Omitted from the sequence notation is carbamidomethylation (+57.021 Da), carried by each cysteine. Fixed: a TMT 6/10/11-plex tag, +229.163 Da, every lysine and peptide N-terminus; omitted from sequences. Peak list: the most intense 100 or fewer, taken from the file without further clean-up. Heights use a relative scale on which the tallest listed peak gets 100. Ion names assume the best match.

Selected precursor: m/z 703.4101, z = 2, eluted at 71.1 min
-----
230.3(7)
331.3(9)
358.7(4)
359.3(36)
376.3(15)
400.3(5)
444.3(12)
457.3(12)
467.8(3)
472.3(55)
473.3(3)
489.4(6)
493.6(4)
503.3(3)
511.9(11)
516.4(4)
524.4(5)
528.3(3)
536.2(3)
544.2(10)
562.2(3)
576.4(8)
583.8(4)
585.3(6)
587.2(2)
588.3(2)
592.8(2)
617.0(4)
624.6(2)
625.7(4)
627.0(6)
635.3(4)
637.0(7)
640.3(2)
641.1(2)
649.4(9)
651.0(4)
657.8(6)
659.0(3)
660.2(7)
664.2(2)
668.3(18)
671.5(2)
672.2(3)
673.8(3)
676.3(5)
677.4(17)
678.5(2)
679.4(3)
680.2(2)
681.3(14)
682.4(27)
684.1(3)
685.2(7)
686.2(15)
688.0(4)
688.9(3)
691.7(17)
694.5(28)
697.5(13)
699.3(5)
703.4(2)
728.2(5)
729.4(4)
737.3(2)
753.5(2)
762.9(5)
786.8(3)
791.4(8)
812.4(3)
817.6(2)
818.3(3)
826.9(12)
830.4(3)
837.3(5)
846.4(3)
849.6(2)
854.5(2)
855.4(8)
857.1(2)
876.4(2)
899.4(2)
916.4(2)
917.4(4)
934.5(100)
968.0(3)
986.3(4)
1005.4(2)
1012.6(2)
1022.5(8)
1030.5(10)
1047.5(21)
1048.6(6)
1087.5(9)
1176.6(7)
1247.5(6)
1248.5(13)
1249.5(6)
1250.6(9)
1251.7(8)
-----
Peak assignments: 376.3 -> y1, 489.4 -> y2, 576.4 -> y3, 677.4 -> y4, 934.5 -> y6, 1047.5 -> y7, 359.3 -> b1, 472.3 -> b2, 830.4 -> b5, 917.4 -> b6, 1030.5 -> b7, 916.4 -> y6-H2O, 812.4 -> b5-H2O, 899.4 -> b6-H2O, 1012.6 -> b7-H2O, 331.3 -> a1, 444.3 -> a2, 694.5 -> precursor-H2O^2, 473.3 -> b2 iso1, 678.5 -> y4 iso1, 1048.6 -> y7 iso1
Best match: ELPCTSLK
Posterior probability: 99%
Chemical formula: C56[13C]8H110N12[15N]2O18S
Calculated mass: 1404.8052 Da
Bond coverage: 6 of 7
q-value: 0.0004
Organism: Mus musculus
Neutral mass: 1404.806 Da

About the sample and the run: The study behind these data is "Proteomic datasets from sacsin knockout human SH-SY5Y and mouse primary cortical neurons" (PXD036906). The sample was prepared from Mus musculus. Protease used: trypsin. Tandem mass spectra were obtained by CID. The fragment scans are low resolution (about ±0.5 m/z).